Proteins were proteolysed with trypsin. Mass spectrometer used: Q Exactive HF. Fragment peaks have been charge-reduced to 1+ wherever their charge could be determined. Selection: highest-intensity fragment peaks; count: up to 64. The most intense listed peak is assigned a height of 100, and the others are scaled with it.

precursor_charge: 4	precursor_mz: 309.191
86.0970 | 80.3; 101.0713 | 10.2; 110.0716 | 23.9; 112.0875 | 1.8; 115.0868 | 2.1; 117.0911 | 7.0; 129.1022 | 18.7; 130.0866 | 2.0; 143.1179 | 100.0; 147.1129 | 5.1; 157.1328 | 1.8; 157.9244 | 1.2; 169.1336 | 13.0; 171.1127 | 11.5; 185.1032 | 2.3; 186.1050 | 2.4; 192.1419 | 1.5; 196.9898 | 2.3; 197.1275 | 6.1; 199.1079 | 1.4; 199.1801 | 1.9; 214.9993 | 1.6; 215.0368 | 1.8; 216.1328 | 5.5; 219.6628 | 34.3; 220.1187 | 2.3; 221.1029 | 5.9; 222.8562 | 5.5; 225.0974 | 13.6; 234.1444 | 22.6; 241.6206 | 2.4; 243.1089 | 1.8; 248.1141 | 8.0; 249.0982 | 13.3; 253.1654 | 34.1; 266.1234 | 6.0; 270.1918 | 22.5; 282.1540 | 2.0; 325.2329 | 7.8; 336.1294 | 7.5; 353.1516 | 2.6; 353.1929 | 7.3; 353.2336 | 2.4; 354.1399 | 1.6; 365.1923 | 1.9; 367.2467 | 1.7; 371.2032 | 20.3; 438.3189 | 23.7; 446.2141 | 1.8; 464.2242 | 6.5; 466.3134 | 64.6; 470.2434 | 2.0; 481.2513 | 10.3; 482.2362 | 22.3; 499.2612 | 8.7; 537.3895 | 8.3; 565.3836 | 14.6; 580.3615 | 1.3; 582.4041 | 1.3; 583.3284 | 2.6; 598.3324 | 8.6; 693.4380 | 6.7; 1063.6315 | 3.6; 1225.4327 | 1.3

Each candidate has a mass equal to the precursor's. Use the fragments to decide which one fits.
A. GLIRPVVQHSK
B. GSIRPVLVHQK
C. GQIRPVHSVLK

A; GLIRPVVQHSK.

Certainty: 99%
Peak labels: 86.0970 is immonium L/I, 101.0713 is immonium Q, 110.0716 is immonium H, 112.0875 is immonium R-17, 129.1022 is y1-18, 130.0866 is y1-17, 143.1179 is a2, 147.1129 is y1, 169.1336 is internal PV-28, 171.1127 is b2, 186.1050 is y3(2+), 197.1275 is internal PV, 216.1328 is y2-18, 225.0974 is internal HS, 234.1444 is y2, 241.6206 is y4-17(2+), 266.1234 is internal QH, 270.1918 is internal IR, 353.1929 is y3-18, 365.1923 is internal VQH, 367.2467 is internal IRP, 371.2032 is y3, 466.3134 is internal IRPV, 481.2513 is y4-18, 482.2362 is y4-17, 499.2612 is y4, 598.3324 is y5, 1063.6315 is y9